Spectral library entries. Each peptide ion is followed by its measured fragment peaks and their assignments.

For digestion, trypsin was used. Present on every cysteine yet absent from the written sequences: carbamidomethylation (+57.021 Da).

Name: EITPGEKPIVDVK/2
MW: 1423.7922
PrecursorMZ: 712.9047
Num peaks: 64
101.071 11
102.055 7 a1
110.071 11
120.080 10
129.102 72 y1-18
130.086 17 y1-17
136.076 37
147.113 46 y1
155.080 6 internal PG
157.133 6
171.112 6
173.127 6
175.119 21
183.112 6
187.143 8
197.128 16
200.139 12
201.122 7
204.133 7
215.139 51 a2
225.123 13 b2-18
228.133 6
240.132 7
243.133 38 b2
246.181 72 y2
284.124 13 internal PGE
326.171 31 b3-18
344.180 10 b3
361.207 11 y3
364.164 15
379.206 6
412.219 17 internal PGEK
418.727 6
477.264 8
492.787 7 y9^2+
541.316 100 y10^2+
564.281 24
565.277 7
582.827 6 y11-18^2+
591.285 8
591.840 42 y11^2+
606.274 15
670.417 21 y6
677.350 7
680.361 20
680.846 8
695.341 8
703.367 20
703.888 29 precursor-18^2+
704.401 16
755.799 9
798.500 8 y7
830.897 8
836.452 28
837.441 7
921.479 11
935.522 11
937.499 11
984.560 9 y9
1068.533 6
1081.624 57 y10
1161.584 7
1179.621 16 b11
1182.650 10
Confidence: 0.99

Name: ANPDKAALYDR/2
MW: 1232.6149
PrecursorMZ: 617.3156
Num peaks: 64
86.097 22 imm(L/I)
102.055 3
110.071 9
120.081 13
129.102 64
130.086 13
133.061 4
136.075 6 imm(Y)
141.066 6
147.113 23
158.092 4 a2
169.061 12 b2-17
175.119 46 y1
186.087 30 b2
186.124 4
201.123 5
204.134 5
213.087 13 internal PD
215.138 3
216.098 4
228.134 12
230.112 6
230.147 4
235.145 4
243.134 6
244.094 4
244.125 4
258.145 3
260.196 5
261.155 11
274.187 14
302.341 7
341.182 19 internal PDK
357.176 12
374.179 4
374.238 5
375.234 4
385.223 17
418.735 10 y7^2+
453.207 6 y3
476.250 4 y8^2+
502.754 4
515.769 12 y9-18^2+
524.774 100 y9^2+
566.294 14 y4
581.784 8
582.300 5
585.296 6
587.286 4
598.355 15
599.349 14
607.324 13
608.798 11 precursor-17^2+
637.329 28 y5
689.304 6
708.364 43 y6
747.347 21
788.367 11
836.457 15 y7
951.483 5 y8
952.496 5
975.497 4
1004.489 4
1048.538 30 y9
Confidence: 0.99

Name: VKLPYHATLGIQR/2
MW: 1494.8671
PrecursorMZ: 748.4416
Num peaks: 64
110.071 9 imm(H)
120.081 2
121.617 1
129.102 41
130.086 3
136.075 10 imm(Y)
147.112 4
175.118 10 y1
183.149 3
197.166 3
201.123 1
209.102 2 internal HA
211.144 4 b2-17
217.118 8
228.133 1
228.170 33 b2
233.129 3 internal PY-28
241.154 2
252.171 1
261.123 2 internal PY
270.180 32
286.150 1 y2-17
303.176 4 y2
313.258 1 a3
323.243 13 b3-18
324.229 2 b3-17
329.124 1
339.236 1 internal KLP
341.254 28 b3
367.233 3
377.149 2
398.183 6 internal PYH
439.253 2 y8-18^2+
448.258 31 y8^2+
469.218 1 internal PYHA
473.281 8 y4
502.305 1 internal KLPY
529.788 9 y9^2+
534.782 6
569.310 9 y10-18^2+
570.269 1 internal PYHAT
578.316 82 y10^2+
586.366 4 y5
625.851 2 y11-18^2+
634.858 54 y11^2+
667.355 2
684.362 1
687.414 18 y6
698.906 9 y12^2+
716.347 1
738.414 4
739.431 4 precursor-18^2+
740.419 1
758.450 33 y7
809.457 1
840.481 1
853.447 3
895.512 22 y8
981.503 2
1058.573 11 y9
1059.561 4
1138.568 3
1155.625 100 y10
1268.703 10 y11
Confidence: 0.99

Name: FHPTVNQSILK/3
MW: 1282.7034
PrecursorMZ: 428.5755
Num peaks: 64
100.112 24
101.071 17 imm(Q)
102.055 12
110.072 44 imm(H)
120.081 97 imm(F)
129.102 88 y1-18
130.086 34 y1-17
136.076 44
142.122 16
143.118 16
147.113 71 y1
157.134 44
166.061 20
167.055 13
171.113 18
171.149 12
173.128 28
175.119 32
183.150 17
185.129 30
185.165 33
187.144 49 y3^2+
191.118 32
197.129 18
199.180 11
201.123 26
208.953 11
215.139 32
219.114 20
219.149 12
244.165 21
257.138 12 a2
260.197 44 y2
268.109 15
268.652 13
272.171 11
277.658 15
283.144 24
285.134 93 b2
321.695 25
359.028 100
373.280 14 y3
456.293 37
460.313 31 y4
465.225 16 b4-18
472.285 11
482.741 34
483.237 41 b4
487.251 12
547.285 18
555.365 12
564.292 13 b5-18
571.349 18 y5-17
588.372 13 y5
642.390 91
644.370 12
671.421 28
672.407 42
698.369 12
702.408 15 y6
725.426 11
742.457 14
743.442 86
827.413 15
Confidence: 0.99

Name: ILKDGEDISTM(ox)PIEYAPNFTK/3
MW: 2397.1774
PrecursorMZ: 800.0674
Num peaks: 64
175.119 18
183.149 53 internal PI-28
185.164 10
199.181 28 a2
200.140 15
201.123 14 internal IS
211.144 18 internal PI
213.159 9
216.098 31
226.119 12
227.175 35 b2
228.134 13
231.098 41
248.160 9 y2
340.185 14 internal PIE
347.193 10
359.205 30
530.219 10
572.248 10
590.308 23 y10^2+
602.325 10
606.325 68 y5
640.288 12
658.297 16
664.326 8
677.361 34 y6
678.354 10
730.378 13
762.367 10 y20^3+
771.388 23 b7
779.060 11
791.389 17
831.458 39
840.426 51 y7
843.453 11
884.474 19 b8
885.461 9
944.532 34
951.452 12 y8-18
969.469 85 y8
971.491 21
990.960 11
993.424 8
1031.549 26
1054.535 18 b10-18
1072.532 13
1077.547 10
1082.546 13 y9
1084.552 9
1086.526 9
1087.549 9
1102.592 23
1106.495 11
1155.597 15 b11-64
1156.586 9
1171.651 11
1173.617 10
1179.605 100 y10
1192.580 11
1219.590 22 b11
1260.645 24
1286.700 23
1355.672 15
1373.720 10
Confidence: 0.99

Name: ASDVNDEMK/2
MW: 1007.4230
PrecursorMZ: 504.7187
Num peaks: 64
70.066 9
72.081 24 imm(V)
74.061 10
83.061 10
84.045 7 imm(E-18)
84.081 71 imm(K-17)
86.097 37
91.058 9
101.071 9
101.108 7 imm(K)
102.055 10 imm(E)
104.053 4 imm(M)
110.072 27
112.087 4
113.071 15
120.081 9
129.102 100 y1-18
130.086 20 y1-17
131.081 44 a2
136.075 14
138.055 6
141.066 12 b2-18
147.113 39 y1
149.045 9
157.134 7
159.076 38 b2
167.056 19
175.119 37
185.165 7
187.108 12
193.109 16
200.139 7
203.065 7
203.085 8
226.119 12
240.134 9
256.093 19 b3-18
269.107 15
274.104 18 b3
278.153 15 y2
299.062 18
301.059 10
359.120 4 internal NDE
387.270 10
390.199 8
416.036 8
418.994 22
486.767 10
487.258 10
495.280 42
495.775 56
496.768 9
550.338 13
553.263 12
636.264 30 y5
666.339 11
712.444 8
735.332 19 y6
740.374 11
765.403 11
792.469 7
850.362 31 y7
879.455 14
937.380 4
Confidence: 0.99